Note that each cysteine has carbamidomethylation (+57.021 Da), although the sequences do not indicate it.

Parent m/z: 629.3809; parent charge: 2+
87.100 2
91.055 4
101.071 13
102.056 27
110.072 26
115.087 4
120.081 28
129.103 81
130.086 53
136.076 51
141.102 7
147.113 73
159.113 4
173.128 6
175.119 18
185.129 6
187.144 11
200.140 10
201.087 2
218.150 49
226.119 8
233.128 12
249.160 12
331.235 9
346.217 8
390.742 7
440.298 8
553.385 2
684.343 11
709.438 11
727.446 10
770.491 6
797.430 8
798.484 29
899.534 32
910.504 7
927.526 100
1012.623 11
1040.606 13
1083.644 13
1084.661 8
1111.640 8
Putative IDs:
1. RLAVISSAELAK (prob. 99%)
Modified residues: none | Precursor mass error: +1.6 ppm | Explained intensity: 69% | Cleavages seen: 7 of 11
Marked peaks: 102.056 immonium E; 129.103 y1-H2O; 130.086 y1-NH3; 147.113 y1; 185.129 int(LA); 200.140 y2-H2O; 201.087 int(AE); 218.150 y2; 331.235 y3; 390.742 b8-H2O^2; 440.298 b4; 553.385 b5; 709.438 b7-H2O; 727.446 b7; 770.491 a8; 798.484 b8; 899.534 a9; 910.504 b9-NH3; 927.526 b9; 1040.606 b10; 1083.644 y11-H2O; 1111.640 b11

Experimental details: The material is from Arabidopsis thaliana. Recorded for this sample: strain: Col-0; material: roots; treatment: naphthyl acetic acid; dose: 5 µM; time: 3 days after treatment (17 days growth); medium: 0.3x Murashige and Skoog, 1% sucrose, liquid; extract: anti-GFP co-immunoprecipitation of crosslinked microsomes. The protease here was trypsin. Analysis was carried out on Q Exactive.